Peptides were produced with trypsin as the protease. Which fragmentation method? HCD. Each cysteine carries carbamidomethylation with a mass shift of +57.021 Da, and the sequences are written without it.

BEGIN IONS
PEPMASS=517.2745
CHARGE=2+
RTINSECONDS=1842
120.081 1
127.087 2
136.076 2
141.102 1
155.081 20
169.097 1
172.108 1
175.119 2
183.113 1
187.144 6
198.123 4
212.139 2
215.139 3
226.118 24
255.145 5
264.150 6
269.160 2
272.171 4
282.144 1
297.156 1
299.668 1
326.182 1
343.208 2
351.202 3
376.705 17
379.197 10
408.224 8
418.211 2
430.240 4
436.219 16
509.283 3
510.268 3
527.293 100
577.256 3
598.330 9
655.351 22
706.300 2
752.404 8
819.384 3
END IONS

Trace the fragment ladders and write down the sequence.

Precursor m/z 517.2745 at 2+ works out to 1032.534 Da neutral mass.

y ladder (C-terminus first), start = water + proton (19.018):
y1 175.119: +156.101 = R
y2 272.171: +97.052 = P
y3 343.208: +71.037 = A
y4 430.240: +87.032 = S
y5 527.293: +97.053 = P
y6 598.330: +71.037 = A
y7 655.351: +57.021 = G
y8 752.404: +97.053 = P
End of the y ladder to MH+: 281.14 = unidentified residues

b series read N-terminus first; origin at a proton (1.007):
b? 282.144: +281.137 = unidentified residues
b? 379.197: +97.053 = P
b? 436.219: +57.022 = G

These singly charged ions give only part of the sequence: [gap 281.137]PGAPSAPR.

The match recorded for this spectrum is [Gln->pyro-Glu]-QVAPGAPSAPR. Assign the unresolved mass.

[Gln->pyro-Glu]-QVA weighs 281.138, for the gap of 281.137.
Peptide mass: 1032.535 Da (calculated).

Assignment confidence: 99%
Annotation: 127.087 internal PG-28 | 141.102 internal AP-28 | 155.081 internal PG | 169.097 internal AP | 175.119 y1 | 183.113 a2 | 226.118 internal APG | 255.145 y2-17 | 264.150 y5^2 | 272.171 y2 | 282.144 b3 | 297.156 internal APGA | 299.668 y6^2 | 326.182 y3-17 | 343.208 y3 | 351.202 a4 | 376.705 y8^2 | 379.197 b4 | 408.224 a5 | 418.211 b5-18 | 430.240 y4 | 436.219 b5 | 509.283 y5-18 | 510.268 y5-17 | 527.293 y5 | 598.330 y6 | 655.351 y7 | 752.404 y8